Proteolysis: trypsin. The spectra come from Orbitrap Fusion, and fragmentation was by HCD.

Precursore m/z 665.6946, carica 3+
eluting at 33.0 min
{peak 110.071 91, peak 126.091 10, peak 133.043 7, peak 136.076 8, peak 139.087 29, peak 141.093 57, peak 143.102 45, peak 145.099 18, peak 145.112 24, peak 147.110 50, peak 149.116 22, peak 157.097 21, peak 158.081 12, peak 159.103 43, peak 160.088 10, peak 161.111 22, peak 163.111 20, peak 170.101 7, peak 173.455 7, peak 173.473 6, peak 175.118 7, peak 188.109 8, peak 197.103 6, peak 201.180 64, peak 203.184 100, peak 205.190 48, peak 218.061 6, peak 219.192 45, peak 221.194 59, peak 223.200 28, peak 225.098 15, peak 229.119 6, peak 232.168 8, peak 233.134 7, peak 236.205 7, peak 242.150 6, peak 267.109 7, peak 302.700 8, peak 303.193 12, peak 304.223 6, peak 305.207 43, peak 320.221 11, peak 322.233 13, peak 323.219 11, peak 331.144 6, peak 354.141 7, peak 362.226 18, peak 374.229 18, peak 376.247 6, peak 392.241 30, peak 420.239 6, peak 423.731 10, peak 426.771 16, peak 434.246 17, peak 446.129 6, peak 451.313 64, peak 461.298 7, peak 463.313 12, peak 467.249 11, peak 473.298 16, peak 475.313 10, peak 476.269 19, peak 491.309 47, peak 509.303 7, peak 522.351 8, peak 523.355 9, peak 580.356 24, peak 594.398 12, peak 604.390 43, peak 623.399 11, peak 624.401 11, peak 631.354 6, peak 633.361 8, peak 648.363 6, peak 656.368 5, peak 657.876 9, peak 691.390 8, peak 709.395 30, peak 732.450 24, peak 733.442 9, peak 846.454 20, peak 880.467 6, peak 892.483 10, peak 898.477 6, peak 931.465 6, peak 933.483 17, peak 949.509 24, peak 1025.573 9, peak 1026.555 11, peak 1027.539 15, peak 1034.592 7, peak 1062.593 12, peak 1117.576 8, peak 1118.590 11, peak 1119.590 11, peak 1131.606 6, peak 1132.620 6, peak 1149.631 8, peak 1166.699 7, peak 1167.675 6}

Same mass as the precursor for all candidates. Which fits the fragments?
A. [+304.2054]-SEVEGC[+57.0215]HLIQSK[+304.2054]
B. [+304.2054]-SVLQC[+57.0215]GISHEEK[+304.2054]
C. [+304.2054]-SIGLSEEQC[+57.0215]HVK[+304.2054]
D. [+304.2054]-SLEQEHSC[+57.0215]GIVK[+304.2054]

Answer: B
In terms of matched b and y ions, the counts are 2 for A, 15 for B, 2 for C and 2 for D.

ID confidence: 0.99
Peak identities: y1 (451.313), y2 (580.356), y3 (709.395), y4 (846.454), y4^2 (423.731), y5 (933.483), y5^2 (467.249), b1 (392.241), b2 (491.309), b3 (604.390), b4 (732.450), b5 (892.483), b6 (949.509), b7 (1062.593), b8 (1149.631), y3-H2O (691.390), b2-H2O (473.298), b8-H2O (1131.606), a2 (463.313), a7 (1034.592), int(SHE) (354.141), imm H (110.071), imm C(cam) (133.043), tag ion (305.207)